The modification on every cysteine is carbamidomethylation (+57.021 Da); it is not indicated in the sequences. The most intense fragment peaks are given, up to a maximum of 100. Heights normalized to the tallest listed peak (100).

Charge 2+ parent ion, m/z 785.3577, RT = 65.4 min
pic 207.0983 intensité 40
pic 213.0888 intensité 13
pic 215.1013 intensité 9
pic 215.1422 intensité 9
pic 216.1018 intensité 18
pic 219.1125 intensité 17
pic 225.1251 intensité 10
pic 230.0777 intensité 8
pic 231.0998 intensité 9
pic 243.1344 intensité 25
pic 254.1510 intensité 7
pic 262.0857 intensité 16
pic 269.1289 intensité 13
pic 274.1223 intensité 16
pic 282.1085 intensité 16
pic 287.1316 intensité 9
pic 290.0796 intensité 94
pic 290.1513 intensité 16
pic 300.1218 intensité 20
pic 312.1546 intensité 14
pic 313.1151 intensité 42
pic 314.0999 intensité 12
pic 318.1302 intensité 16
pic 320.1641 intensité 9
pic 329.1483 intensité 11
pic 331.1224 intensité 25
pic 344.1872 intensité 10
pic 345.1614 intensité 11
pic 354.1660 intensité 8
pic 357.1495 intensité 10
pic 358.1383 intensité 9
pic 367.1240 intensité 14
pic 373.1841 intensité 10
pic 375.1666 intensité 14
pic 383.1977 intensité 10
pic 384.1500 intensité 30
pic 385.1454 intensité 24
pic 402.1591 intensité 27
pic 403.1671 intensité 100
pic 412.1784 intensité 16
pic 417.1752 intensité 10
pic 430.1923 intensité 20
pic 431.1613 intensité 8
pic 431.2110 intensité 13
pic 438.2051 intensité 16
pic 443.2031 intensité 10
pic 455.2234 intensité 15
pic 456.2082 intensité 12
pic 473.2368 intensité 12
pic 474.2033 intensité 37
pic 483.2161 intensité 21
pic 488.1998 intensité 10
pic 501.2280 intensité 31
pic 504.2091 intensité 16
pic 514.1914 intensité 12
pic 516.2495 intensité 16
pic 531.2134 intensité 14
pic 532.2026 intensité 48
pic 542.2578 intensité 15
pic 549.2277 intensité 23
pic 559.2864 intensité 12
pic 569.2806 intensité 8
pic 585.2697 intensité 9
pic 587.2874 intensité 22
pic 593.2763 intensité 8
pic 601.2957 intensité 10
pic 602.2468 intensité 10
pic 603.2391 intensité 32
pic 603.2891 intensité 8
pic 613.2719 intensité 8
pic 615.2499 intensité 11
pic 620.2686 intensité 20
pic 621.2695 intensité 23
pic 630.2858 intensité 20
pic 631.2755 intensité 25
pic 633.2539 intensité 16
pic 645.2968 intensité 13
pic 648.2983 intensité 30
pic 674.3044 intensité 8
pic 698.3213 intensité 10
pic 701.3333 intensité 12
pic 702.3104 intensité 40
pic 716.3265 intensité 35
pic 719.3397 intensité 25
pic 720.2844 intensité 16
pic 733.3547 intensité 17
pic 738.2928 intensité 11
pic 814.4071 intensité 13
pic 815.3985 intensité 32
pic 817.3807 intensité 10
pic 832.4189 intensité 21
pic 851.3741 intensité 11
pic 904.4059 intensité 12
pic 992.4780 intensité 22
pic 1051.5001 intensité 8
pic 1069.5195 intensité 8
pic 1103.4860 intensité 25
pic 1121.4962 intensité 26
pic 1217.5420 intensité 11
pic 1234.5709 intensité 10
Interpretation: VDNTAFALCEIETS
Probability correct: 99%
Close rivals: n/a
Modifications: only the fixed ones
Molecular formula: C66H104N16O26S
Mass error: -1.3 ppm
Share of listed intensity explained: 47%
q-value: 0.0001
Source protein: C-type lectin domain-containing protein (GSONMT00064360001, A0A060W1N4)
Precursor neutral mass: 1568.701 Da
What each peak is: [(207.0983, "y2"), (215.1013, "b2"), (290.1513, "AFA internal"), (313.1151, "DNT-H2O internal"), (318.1302, "y3-H2O"), (329.1483, "b3"), (331.1224, "DNT internal"), (345.1614, "ALC internal"), (402.1591, "DNTA internal"), (403.1671, "LCE internal"), (412.1784, "b4-H2O"), (430.1923, "b4"), (431.2110, "y4-H2O"), (473.2368, "a5"), (474.2033, "ALCE internal"), (483.2161, "b5-H2O"), (501.2280, "b5"), (516.2495, "LCEI internal"), (532.2026, "CEIE internal"), (630.2858, "b6-H2O"), (631.2755, "b6-NH3"), (648.2983, "b6"), (701.3333, "b7-H2O"), (702.3104, "b7-NH3"), (719.3397, "b7"), (720.2844, "y6-H2O"), (738.2928, "y6"), (814.4071, "b8-H2O"), (815.3985, "b8-NH3"), (832.4189, "b8"), (851.3741, "y7"), (904.4059, "y8-H2O"), (1103.4860, "b10-H2O"), (1121.4962, "b10"), (1217.5420, "b11-NH3"), (1234.5709, "b11")]

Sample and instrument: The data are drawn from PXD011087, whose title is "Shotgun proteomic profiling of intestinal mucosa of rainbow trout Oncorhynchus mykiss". This sample is of Oncorhynchus mykiss origin. Experimental condition: material: posterior intestinal mucosa; treatment: Yersinia ruckeri biotype 1 (CSF007-82) bath exposure; time: 3 days post exposure; extract: FASP tryptic digest. Digestion protease: trypsin. The measurements were made on TripleTOF 5600.